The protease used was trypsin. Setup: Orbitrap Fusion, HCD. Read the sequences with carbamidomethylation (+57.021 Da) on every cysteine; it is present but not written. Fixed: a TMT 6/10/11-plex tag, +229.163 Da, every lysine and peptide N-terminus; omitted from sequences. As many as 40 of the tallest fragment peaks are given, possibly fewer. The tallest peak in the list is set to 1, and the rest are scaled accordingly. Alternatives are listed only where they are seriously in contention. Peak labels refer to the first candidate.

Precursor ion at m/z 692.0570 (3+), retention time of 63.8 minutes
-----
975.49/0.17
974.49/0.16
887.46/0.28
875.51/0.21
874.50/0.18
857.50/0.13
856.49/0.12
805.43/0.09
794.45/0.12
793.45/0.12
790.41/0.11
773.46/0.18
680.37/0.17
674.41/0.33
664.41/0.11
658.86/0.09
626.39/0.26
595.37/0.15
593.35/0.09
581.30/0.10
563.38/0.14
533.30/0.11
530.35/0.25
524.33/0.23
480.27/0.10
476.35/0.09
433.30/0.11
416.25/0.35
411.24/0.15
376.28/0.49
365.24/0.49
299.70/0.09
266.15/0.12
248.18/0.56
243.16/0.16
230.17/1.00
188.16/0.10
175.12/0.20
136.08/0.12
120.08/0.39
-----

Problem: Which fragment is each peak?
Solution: 175.12 y1 +R | 533.30 y5 | 790.41 y7 +QE | 887.46 y8 +P | 974.49 y9 +S | 416.25 b1 +W | 626.39 b3 +PI | 773.46 b4 +F | 874.50 b5 +T | 856.49 b5-18 | 120.08 immonium F | 230.17 whole tag | 857.50 b5-18 isotope | 975.49 y9 isotope

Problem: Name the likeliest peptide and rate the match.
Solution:
* WPIFTLLSPQETGSIR (99%)

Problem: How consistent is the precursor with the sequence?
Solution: Error +1.4 ppm vs. calculated m/z 692.0560.

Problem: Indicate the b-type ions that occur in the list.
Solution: b1, b3, b4 and b5.

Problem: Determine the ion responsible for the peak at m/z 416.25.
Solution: m/z 416.25 is labelled b1, which refers to the first residue (W), charge 1+.